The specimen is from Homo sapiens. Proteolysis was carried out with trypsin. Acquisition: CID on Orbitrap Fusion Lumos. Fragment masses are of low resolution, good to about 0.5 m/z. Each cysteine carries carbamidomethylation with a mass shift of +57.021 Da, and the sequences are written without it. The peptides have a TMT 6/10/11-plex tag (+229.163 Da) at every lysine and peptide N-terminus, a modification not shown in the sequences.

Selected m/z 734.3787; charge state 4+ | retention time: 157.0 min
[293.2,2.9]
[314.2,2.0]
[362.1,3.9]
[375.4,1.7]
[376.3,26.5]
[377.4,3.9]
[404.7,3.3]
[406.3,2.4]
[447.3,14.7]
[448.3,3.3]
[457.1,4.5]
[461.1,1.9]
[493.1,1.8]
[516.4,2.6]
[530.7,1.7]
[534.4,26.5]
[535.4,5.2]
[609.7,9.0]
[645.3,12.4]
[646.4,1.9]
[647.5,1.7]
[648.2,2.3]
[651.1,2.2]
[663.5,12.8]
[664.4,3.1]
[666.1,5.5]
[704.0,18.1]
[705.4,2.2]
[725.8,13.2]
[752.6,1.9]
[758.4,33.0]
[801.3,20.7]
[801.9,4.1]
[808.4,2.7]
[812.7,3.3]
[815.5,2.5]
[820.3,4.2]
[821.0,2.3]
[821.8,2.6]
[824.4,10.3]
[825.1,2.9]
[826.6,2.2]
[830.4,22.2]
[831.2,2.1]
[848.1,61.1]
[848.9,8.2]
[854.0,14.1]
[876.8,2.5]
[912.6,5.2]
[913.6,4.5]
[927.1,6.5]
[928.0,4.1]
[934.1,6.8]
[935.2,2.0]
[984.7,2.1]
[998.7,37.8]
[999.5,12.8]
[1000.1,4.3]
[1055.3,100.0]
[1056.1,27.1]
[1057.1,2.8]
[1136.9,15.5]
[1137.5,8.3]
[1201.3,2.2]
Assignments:
| m/z | ion |
|---|---|
| 376.3 | y1 |
| 447.3 | y2 |
| 534.4 | y3 |
| 663.5 | y4 |
| 826.6 | y5 |
| 934.1 | b14^2 |
| 998.7 | b15^2 |
| 1055.3 | b16^2 |
| 1136.9 | b17^2 |
| 1201.3 | b18^2 |
| 516.4 | y3-H2O |
| 808.4 | y5-H2O |
| 535.4 | y3 isotope |
| 664.4 | y4 isotope |
Candidates:
- FVIPDFMSFTSHIDELYESAK [high]
Mods: only the fixed ones
Elemental formula: C131[13C]8H206N26[15N]2O39S
Mass error: -2.4 ppm
Share of listed intensity explained: 41%
Bonds covered: 7 of 20
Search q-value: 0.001